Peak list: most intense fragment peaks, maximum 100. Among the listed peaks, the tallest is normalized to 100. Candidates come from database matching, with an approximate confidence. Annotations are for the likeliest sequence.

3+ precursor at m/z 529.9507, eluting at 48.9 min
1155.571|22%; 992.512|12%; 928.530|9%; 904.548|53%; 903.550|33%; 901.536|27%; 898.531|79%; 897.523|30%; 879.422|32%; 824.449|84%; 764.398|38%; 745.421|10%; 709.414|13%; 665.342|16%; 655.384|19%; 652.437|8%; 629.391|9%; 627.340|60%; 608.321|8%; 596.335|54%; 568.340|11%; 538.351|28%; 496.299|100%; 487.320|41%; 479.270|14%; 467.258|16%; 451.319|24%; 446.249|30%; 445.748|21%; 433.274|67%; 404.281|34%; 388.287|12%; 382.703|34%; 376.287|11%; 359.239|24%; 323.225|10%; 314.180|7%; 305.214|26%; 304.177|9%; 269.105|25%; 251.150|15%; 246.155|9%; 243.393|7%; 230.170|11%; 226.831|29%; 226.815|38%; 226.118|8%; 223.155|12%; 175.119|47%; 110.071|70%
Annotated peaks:
496.30 → y4
824.45 → b4
110.07 → imm(H)
433.27 → b1
627.34 → y5
596.34 → b2
175.12 → y1
764.40 → y6
382.70 → y6++
879.42 → y7
305.21 → whole tag
269.11 → internal HM
359.24 → y3
1155.57 → y9
251.15 → internal HI
479.27 → y4-NH3
709.41 → b3
223.16 → internal HI-CO
992.51 → y8
568.34 → a2
246.16 → y2
Suggested sequence: [+304.2071]-QYLDHMHIAR (very high, 99%)
Mods: a TMTpro tag on the N-terminus; Monoisotopic mass: 1586.8312 Da; Precursor mass error: -0.6 ppm; Intensity explained: 55%; Bond coverage: 9 of 9; Neutral mass: 1586.830 Da; Stretches of unproven order: none

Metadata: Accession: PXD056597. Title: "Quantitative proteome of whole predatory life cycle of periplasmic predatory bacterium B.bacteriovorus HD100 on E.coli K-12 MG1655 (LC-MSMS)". Sample: Bdellovibrio bacteriovorus HD100. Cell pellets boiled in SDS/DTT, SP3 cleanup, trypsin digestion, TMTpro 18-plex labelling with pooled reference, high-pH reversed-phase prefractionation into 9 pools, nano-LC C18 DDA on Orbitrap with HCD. Experimental condition: strain: HD100 and K-12 MG1655; material: cell pellet; genotype: wild type; medium: Ca/HEPES buffer. Enzyme used for proteolysis: trypsin. The peptides were measured on Orbitrap Fusion Lumos.